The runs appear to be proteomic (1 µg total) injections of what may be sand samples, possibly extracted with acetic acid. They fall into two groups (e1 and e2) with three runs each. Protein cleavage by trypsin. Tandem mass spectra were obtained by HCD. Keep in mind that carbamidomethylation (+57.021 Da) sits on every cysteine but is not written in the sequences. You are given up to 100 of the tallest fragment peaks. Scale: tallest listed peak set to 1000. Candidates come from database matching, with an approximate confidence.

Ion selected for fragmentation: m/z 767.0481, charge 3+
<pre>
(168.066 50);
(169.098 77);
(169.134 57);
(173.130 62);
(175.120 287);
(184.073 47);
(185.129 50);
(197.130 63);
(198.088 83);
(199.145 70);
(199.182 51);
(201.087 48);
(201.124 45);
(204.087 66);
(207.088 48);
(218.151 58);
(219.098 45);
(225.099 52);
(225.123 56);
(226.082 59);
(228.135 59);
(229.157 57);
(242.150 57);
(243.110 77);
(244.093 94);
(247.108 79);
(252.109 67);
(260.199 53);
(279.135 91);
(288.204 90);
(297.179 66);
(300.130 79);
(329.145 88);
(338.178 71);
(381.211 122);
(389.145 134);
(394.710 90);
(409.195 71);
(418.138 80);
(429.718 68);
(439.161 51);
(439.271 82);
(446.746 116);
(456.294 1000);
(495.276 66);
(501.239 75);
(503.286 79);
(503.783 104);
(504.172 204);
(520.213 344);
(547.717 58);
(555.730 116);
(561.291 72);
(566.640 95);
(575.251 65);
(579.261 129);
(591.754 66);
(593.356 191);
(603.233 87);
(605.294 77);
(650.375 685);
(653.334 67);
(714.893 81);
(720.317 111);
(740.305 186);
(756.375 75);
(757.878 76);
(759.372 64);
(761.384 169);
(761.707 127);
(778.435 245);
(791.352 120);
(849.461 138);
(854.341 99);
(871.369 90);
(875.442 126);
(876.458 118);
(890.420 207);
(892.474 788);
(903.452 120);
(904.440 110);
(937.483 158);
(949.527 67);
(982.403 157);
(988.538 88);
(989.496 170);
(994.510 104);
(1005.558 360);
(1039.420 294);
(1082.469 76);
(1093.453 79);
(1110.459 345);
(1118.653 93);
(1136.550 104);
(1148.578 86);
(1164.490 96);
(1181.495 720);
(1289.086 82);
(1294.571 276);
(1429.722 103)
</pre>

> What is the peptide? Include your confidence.
(-17.03)-QYNDVHNQGAALLNQGHPAIR
How sure: 99%

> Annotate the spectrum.
- 169.098: internal-PA
- 175.120: y1
- 185.129: internal-AL
- 228.135: internal-LN
- 243.110: internal-NQ
- 247.108: a2
- 252.109: internal-HN
- 288.204: y2
- 297.179: y5^2
- 300.130: internal-NQG
- 329.145: internal-NDV
- 381.211: y7-17^2
- 389.145: b3
- 439.271: y4-17
- 446.746: y8^2
- 456.294: y4
- 503.286: y9^2
- 504.172: b4
- 520.213: b9^2
- 555.730: b10^2
- 593.356: y5
- 603.233: b5
- 650.375: y6
- 714.893: y14-17^2
- 740.305: b6
- 761.384: parent-17^3
- 778.435: y7
- 854.341: b7
- 875.442: y8-17
- 892.474: y8
- 982.403: b8
- 988.538: y9-17
- 1005.558: y9
- 1039.420: b9
- 1082.469: a10
- 1093.453: b10-17
- 1110.459: b10
- 1118.653: y10
- 1164.490: b11-17
- 1181.495: b11
- 1294.571: b12

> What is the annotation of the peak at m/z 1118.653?
mz=1118.653; ion=y10; description=the last 10 residues (LLNQGHPAIR), charge 1+

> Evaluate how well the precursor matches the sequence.
Using the theoretical m/z of 767.0491, one obtains an error of -1.3 ppm.